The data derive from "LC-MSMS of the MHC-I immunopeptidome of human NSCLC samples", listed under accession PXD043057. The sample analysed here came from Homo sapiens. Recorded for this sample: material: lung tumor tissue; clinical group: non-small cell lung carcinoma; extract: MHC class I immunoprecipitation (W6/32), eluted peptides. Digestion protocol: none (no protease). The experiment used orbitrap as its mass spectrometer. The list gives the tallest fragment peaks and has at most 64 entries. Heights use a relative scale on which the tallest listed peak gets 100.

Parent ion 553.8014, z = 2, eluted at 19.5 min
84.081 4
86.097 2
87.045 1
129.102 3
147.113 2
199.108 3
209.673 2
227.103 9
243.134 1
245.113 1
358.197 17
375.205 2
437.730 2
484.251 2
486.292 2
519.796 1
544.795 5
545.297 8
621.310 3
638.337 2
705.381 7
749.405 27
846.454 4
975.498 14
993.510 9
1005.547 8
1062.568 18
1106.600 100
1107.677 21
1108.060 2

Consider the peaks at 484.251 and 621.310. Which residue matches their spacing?
Here the gap is 137.059, a match for histidine (H) with its residue mass of 137.059.

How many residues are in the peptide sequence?
Its length is 9 residues.

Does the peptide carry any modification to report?
The answer is no.

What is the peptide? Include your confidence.
1. TPERHKPEL (prob. 0.99)

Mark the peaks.
84.081 → imm(K-NH3)
86.097 → imm(L/I)
199.108 → b2+
243.134 → y2-H2O+
358.197 → y3+
375.205 → b6++
484.251 → b4+
486.292 → y4+
544.795 → parent-H2O++
621.310 → b5+
749.405 → b6+
846.454 → b7+
975.498 → b8+
1005.547 → y8+
1106.600 → parent+

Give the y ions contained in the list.
y3, y4 and y8.

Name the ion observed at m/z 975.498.
That's b8+ at m/z 975.498, in other words the first 8 residues (TPERHKPE), charge 1+.

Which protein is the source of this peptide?
HAUS augmin-like complex subunit 6 (HAUS6, Q7Z4H7), residues 858 to 866.